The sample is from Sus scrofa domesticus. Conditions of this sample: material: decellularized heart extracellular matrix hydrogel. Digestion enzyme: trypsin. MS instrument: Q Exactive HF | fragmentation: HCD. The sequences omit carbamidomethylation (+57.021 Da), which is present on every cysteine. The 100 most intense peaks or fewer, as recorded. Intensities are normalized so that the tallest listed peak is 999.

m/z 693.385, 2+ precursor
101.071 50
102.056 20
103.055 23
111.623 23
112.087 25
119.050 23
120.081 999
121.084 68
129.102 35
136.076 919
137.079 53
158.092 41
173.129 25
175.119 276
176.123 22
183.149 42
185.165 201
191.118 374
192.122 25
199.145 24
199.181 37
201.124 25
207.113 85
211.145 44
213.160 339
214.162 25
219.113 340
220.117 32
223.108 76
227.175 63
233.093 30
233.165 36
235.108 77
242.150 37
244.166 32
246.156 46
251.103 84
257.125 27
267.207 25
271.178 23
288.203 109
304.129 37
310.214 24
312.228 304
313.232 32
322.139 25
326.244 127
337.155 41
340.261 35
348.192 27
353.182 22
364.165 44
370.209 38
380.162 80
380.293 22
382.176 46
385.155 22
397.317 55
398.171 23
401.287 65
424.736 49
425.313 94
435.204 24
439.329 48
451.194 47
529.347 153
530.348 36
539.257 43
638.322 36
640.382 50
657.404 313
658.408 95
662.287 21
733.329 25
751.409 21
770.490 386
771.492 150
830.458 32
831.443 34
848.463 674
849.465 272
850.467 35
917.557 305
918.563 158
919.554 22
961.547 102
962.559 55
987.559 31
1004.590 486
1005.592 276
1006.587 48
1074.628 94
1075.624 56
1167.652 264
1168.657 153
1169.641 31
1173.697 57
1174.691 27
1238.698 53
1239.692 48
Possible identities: {"FAYSFLQQLIR": "near certain"}
Elemental formula: C67H100N16O16
Intensity explained: 67%
Bonds covered: 10 of 10
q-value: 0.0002
Residues whose order the peaks leave open: none
Ions assigned: 175.119 is y1; 288.203 is y2; 401.287 is y3; 529.347 is y4; 657.404 is y5; 770.490 is y6; 917.557 is y7; 1004.590 is y8; 1167.652 is y9; 1238.698 is y10; 219.113 is b2; 382.176 is b3; 158.092 is y1-NH3; 271.178 is y2-NH3; 640.382 is y5-NH3; 987.559 is y8-NH3; 364.165 is b3-H2O; 451.194 is b4-H2O; 191.118 is a2; 199.181 is internal LI-CO; 207.113 is internal AY-CO; 223.108 is internal YS-CO; 227.175 is internal LI; 233.093 is internal YS-H2O; 235.108 is internal AY; 242.150 is internal LQ; 251.103 is internal YS; 257.125 is internal QQ; 304.129 is internal AYS-H2O; 322.139 is internal AYS; 348.192 is internal SFL; 370.209 is internal LQQ; 380.162 is internal YSF-H2O; 398.171 is internal YSF; 101.071 is Q immonium; 112.087 is R-NH3 immonium; 120.081 is F immonium; 136.076 is Y immonium; 121.084 is F immonium isotope; 137.079 is Y immonium isotope; 176.123 is y1 isotope; 192.122 is a2 isotope; 220.117 is b2 isotope; 530.348 is y4 isotope; 658.408 is y5 isotope; 771.492 is y6 isotope; 918.563 is y7 isotope; 1005.592 is y8 isotope; 1006.587 is y8 2nd isotope; 1168.657 is y9 isotope; 1239.692 is y10 isotope